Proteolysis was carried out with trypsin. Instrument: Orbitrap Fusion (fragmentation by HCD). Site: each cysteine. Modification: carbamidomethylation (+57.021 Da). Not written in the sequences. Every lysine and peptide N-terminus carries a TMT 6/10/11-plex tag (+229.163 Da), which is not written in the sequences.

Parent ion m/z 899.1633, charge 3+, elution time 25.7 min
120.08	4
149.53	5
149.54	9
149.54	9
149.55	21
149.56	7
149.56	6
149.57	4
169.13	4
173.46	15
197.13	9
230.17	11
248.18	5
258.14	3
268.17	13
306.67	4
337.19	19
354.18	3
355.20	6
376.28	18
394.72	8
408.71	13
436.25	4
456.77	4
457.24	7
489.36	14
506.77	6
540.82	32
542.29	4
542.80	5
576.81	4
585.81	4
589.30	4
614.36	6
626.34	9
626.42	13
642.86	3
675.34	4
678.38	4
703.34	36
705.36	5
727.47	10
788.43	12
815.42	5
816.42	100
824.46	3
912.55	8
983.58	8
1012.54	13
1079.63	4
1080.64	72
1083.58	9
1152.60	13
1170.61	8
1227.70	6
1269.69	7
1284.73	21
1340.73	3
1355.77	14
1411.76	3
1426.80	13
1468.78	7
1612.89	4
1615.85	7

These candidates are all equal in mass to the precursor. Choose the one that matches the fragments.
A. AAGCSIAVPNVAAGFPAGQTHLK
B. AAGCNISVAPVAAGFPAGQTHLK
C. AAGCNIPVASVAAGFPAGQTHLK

C, namely AAGCNIPVASVAAGFPAGQTHLK. The counts of b and y ions that match are 23 for A, 25 for B and 28 for C.

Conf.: high
Annotated peaks:
120.08 immonium F
169.13 PV-CO internal
197.13 PV internal
230.17 intact tag
258.14 VAS internal
268.17 PVA internal
354.18 PAGQ internal
355.20 PVAS internal
376.28 y1
456.77 y6^2+
489.36 y2
540.82 y8^2+
589.30 b4
614.36 y9^2+
626.42 y3
642.86 y10^2+
675.34 a5
678.38 y11^2+
703.34 b5
727.47 y4
788.43 a6
816.42 b6
912.55 y6
983.58 y7
1012.54 b8
1080.64 y8
1083.58 b9
1152.60 b10-H2O
1170.61 b10
1227.70 y9
1269.69 b11
1284.73 y10
1340.73 b12
1355.77 y11
1411.76 b13
1426.80 y12
1468.78 b14
1612.89 y14
1615.85 b15